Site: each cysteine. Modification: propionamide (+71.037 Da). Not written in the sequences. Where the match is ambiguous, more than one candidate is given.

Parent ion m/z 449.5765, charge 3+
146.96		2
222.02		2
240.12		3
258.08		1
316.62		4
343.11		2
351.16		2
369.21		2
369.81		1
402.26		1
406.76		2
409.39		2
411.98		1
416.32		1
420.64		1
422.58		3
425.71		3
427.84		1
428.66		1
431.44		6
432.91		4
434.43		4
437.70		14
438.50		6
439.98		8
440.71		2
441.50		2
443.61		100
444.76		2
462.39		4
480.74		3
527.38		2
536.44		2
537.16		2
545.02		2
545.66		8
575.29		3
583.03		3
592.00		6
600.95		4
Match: EKEKEQISVEK
Match probability: 99%
Mass error: -0.9 ppm; Share of listed intensity explained: 7%; Bond coverage: 4 of 10; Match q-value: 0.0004
Fragment annotation: 146.96 (y1) | 462.39 (y4) | 575.29 (y5) | 480.74 (y8²⁺) | 240.12 (b2-H2O)

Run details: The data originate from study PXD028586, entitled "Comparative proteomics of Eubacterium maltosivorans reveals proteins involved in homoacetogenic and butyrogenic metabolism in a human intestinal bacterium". The sample was taken from Eubacterium maltosivorans. enzyme=trypsin. Setup: LTQ Orbitrap, CID. Expect fragment mass errors of up to 0.5 m/z.